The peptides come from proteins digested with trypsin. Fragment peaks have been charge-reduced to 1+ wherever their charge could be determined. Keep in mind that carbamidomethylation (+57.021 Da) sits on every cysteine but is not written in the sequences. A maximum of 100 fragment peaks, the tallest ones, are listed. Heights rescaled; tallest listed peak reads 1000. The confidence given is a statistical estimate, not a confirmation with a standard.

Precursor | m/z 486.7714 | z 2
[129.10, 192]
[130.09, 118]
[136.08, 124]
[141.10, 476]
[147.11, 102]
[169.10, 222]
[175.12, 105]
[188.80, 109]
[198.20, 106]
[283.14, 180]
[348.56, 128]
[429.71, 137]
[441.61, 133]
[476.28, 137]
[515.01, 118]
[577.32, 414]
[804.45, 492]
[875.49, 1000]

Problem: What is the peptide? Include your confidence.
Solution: PANITTEVK
Reliability: confident
Alternative assignments: -

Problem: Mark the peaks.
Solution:
129.10	y1-18
130.09	y1-17
141.10	a2
147.11	y1
169.10	b2
283.14	b3
476.28	y4
577.32	y5
804.45	y7
875.49	y8

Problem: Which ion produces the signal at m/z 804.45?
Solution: At m/z 804.45 the ion is y7, which denotes the last 7 residues (NITTEVK), charge 1+.

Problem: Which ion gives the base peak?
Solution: It is y8 at m/z 875.49: the last 8 residues (ANITTEVK), charge 1+.